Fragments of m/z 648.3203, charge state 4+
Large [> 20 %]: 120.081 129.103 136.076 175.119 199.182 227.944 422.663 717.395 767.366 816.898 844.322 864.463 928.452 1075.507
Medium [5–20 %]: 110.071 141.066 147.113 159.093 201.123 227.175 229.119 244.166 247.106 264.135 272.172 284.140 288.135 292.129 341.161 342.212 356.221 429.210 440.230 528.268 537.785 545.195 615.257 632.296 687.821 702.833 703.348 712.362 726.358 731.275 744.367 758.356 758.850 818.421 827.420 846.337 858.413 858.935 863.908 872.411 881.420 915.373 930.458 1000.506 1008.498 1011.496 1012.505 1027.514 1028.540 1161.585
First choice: QYPWGVVQVENESHC(cam)DFVKLR
Reliability: 90%
Alternative assignments: none
Mods: carbamidomethylation on C15; Molecular formula: C116H172N32O34S; Calculated mass: 2589.2434 Da; Error: +3.3 ppm; Measured neutral mass: 2589.252 Da
Identified fragments: 175.119 (y_1) | 537.785 (y_8(2+)) | 1161.585 (y_9) | 702.833 (y_11(2+)) | 767.366 (y_12(2+)) | 816.898 (y_13(2+)) | 930.458 (y_15(2+)) | 1008.498 (y_17(2+)) | 292.129 (b_2) | 758.356 (y_12-H2O(2+)) | 758.850 (y_12-NH3(2+)) | 872.411 (y_14-NH3(2+)) | 615.257 (b_5-NH3) | 264.135 (a_2) | 341.161 (internal PWG) | 440.230 (internal PWGV) | 110.071 (imm. H) | 120.081 (imm. F) | 136.076 (imm. Y) | 159.093 (imm. W)

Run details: Species in the dataset: Mus musculus and Heterocephalus glaber. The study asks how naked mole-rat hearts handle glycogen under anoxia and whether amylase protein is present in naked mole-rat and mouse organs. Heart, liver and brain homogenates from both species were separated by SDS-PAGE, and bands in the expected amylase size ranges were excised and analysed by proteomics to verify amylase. The sample: extract: in-gel tryptic digest. Protein cleavage by trypsin. Data were collected with HCD fragmentation on Orbitrap Exploris 480.